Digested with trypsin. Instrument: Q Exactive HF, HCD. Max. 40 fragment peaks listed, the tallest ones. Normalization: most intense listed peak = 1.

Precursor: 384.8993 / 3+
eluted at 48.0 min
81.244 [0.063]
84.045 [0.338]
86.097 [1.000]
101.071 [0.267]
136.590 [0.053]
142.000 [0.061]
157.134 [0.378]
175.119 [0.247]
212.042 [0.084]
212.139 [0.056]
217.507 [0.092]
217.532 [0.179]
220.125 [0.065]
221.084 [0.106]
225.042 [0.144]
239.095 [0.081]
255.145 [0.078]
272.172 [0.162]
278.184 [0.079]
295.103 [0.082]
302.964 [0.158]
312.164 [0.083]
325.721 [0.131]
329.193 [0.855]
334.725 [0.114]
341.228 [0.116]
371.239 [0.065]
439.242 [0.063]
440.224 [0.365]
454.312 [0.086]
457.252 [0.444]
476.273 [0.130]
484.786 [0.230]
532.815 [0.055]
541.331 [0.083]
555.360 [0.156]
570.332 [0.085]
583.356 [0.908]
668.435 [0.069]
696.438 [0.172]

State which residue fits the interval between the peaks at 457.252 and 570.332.
They sit 113.080 apart, and that matches leucine or isoleucine (L/I) (residue mass 113.084).

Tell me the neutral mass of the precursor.
1151.676 Da, where the mass equals 3 times (m/z − 1.00728).

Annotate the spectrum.
86.097: imm(L/I); 583.356: b5; 329.193: y3; 457.252: y4; 157.134: a2; 440.224: y4-NH3; 84.045: imm(E-H2O); 101.071: imm(Q); 175.119: y1; 484.786: y8++; 696.438: b6; 272.172: y2; 555.360: a5; 476.273: y8-NH3++; 341.228: b3; 454.312: b4; 570.332: y5; 541.331: y9++; 312.164: y3-NH3; 255.145: y2-NH3; 439.242: y4-H2O; 532.815: y9-NH3++; 136.590: y2++

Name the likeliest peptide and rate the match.
AIRLELQGPR, 99%

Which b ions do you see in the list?
b3, b4, b5 and b6.

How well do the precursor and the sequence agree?
Theory gives m/z 384.8998; the error is then -1.2 ppm.